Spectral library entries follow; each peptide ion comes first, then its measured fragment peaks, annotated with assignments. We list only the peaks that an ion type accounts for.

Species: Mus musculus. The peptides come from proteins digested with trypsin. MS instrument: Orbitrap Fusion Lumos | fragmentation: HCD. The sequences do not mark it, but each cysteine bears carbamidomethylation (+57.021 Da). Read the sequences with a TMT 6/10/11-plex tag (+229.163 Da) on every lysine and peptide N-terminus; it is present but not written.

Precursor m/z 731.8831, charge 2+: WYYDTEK
136.076 (28)(Imm-Y) 230.170 (999)(intact tag) 376.275 (274)(y1) 388.254 (88)(a1) 416.248 (223)(b1) 487.307 (38)(y2-H2O) 505.319 (92)(y2) 551.318 (64)(a2) 579.313 (87)(b2) 606.366 (186)(y3)
714.382 (45)(a3) 721.393 (60)(y4) 742.375 (65)(b3) 857.402 (204)(b4) 884.457 (100)(y5) 1047.520 (116)(y6)
Est. probability: 0.99

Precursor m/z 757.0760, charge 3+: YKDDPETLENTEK
230.170 (550)(intact tag) 376.275 (369)(y1) 393.233 (25)(b1) 433.262 (162)(b3^2) 490.776 (999)(b4^2) 505.317 (61)(y2) 603.824 (114)(b6^2) 606.363 (78)(y3) 645.342 (79)(y9^2) 654.351 (80)(b7^2)
703.381 (33)(y4-NH3) 720.407 (130)(y4) 775.408 (75)(b9^2) 831.439 (32)(y5-H2O) 832.428 (41)(b10^2) 849.452 (93)(y5) 865.518 (22)(b3) 962.535 (32)(y6) 980.543 (126)(b4) 1063.582 (39)(y7)
1272.654 (30)(y9-NH3) 1289.681 (140)(y9)
Est. probability: 0.99